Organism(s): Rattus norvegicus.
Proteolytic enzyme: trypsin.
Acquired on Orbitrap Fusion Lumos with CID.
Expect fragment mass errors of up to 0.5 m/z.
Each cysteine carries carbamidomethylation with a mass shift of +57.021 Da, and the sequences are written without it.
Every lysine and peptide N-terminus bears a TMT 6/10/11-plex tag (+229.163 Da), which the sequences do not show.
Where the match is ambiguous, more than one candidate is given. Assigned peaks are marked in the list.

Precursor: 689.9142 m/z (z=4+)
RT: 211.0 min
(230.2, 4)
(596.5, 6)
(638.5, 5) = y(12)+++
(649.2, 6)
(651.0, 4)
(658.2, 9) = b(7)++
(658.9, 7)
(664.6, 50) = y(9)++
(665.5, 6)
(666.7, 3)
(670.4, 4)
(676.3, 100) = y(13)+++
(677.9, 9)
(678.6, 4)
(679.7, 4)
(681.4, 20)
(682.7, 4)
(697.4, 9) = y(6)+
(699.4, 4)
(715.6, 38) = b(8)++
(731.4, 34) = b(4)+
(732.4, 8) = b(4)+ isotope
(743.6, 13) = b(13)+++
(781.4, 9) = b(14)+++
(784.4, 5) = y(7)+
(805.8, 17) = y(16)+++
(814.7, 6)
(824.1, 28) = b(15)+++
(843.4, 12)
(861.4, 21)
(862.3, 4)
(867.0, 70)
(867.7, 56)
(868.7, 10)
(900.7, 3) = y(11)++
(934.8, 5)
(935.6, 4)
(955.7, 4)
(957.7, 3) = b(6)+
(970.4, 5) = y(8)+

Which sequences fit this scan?
ICLDILKDKWSPALQIR, high